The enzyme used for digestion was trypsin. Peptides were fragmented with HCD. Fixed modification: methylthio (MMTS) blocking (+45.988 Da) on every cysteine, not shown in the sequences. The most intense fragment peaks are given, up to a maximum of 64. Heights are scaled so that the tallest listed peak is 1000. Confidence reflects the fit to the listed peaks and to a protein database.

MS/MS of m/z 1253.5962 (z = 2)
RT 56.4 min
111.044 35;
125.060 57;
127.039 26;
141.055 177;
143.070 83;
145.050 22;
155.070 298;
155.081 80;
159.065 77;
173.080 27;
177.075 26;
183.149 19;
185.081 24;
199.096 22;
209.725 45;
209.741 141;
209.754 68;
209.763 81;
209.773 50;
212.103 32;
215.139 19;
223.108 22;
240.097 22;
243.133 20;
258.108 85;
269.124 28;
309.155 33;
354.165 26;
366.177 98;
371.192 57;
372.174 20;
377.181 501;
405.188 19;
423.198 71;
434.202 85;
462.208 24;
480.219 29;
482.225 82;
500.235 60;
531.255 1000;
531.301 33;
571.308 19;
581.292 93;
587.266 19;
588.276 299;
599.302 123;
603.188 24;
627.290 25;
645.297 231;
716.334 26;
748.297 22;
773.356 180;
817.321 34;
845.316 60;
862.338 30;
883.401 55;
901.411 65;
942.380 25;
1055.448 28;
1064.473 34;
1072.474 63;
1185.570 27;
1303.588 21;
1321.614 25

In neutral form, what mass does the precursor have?
It comes to 2505.178 Da, via (m/z − 1.00728) × 2.

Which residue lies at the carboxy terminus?
The residue is phenylalanine (F).

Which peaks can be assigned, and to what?
y2+ +GF at 223.108, y4+ +PG at 377.181, y5+ +G at 434.202, y6+ +P at 531.255, y7+ +G at 588.276, y8+ +G at 645.297, y9+ +A at 716.334, y10+ +G at 773.356, y11+ +Q at 901.411, y12+ +Y at 1064.473, y15+ +SGL at 1321.614, b2+ +EL at 243.133, b3+ +E at 372.174, b4+ +Q at 500.235, b5+ +V at 599.302, b6+ +C at 748.297, b7+ +N at 862.338, b9+ +PI at 1072.474, b10+ +I at 1185.570, b3-H2O+ at 354.165, b4-H2O+ at 482.225, b5-H2O+ at 581.292, b7-NH3+ at 845.316, b9-NH3+ at 1055.448, a2+ at 215.139, a5+ at 571.308, int GP at 155.081, int NP at 212.103, int EQ-H2O at 240.097, int EQ at 258.108, int GGPG at 269.124, int GPGP at 309.155, int PGPGG at 366.177, int LEQ at 371.192

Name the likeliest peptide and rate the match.
ELEQVCNPIISGLYQGAGGPGPGGF (0.99)